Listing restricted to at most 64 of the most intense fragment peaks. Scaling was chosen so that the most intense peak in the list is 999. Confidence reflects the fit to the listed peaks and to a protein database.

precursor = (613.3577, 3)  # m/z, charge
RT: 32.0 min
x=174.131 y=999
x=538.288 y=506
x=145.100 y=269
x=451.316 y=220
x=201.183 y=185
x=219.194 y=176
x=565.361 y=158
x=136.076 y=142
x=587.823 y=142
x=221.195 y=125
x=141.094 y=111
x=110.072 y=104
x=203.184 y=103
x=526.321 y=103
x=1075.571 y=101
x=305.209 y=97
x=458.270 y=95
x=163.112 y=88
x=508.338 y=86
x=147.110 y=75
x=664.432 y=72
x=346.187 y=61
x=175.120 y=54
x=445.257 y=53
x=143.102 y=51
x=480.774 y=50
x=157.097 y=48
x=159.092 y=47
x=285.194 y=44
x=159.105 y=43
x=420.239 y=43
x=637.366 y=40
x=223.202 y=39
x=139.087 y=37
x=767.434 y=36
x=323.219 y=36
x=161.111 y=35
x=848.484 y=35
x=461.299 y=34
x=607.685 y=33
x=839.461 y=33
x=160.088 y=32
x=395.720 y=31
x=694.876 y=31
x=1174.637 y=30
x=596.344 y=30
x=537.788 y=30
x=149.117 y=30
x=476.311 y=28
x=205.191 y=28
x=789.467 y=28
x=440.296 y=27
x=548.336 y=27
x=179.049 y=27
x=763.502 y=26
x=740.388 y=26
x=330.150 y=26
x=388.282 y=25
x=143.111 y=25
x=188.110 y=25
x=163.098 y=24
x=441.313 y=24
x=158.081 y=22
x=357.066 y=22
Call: [iTRAQ8plex]-DRDVVADVVNK[iTRAQ8plex] - very high, 99%
Mods: an iTRAQ 8-plex tag on the N-terminus and an iTRAQ 8-plex tag on K11
Precursor error: -0.3 ppm
Cleavages seen: 9 of 10
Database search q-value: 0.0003
Protein: E1 ubiquitin-activating enzyme (C7M84_022108, A0A423U7J2)
Residues: 741-751
Protein's organism: Penaeus vannamei
Identified fragments: 346.19 is b3++, 395.72 is b4++, 420.24 is b1, 445.26 is b5++, 451.32 is y1, 480.77 is b6++, 538.29 is b7++, 565.36 is y2, 587.82 is b8++, 607.69 is p-NH3+++, 664.43 is y3, 763.50 is y4, 1075.57 is b7, 1174.64 is b8

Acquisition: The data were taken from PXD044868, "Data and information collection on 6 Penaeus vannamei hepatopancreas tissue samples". Derived from Penaeus vannamei. The proteins had been digested by trypsin. Recorded on Q Exactive HF.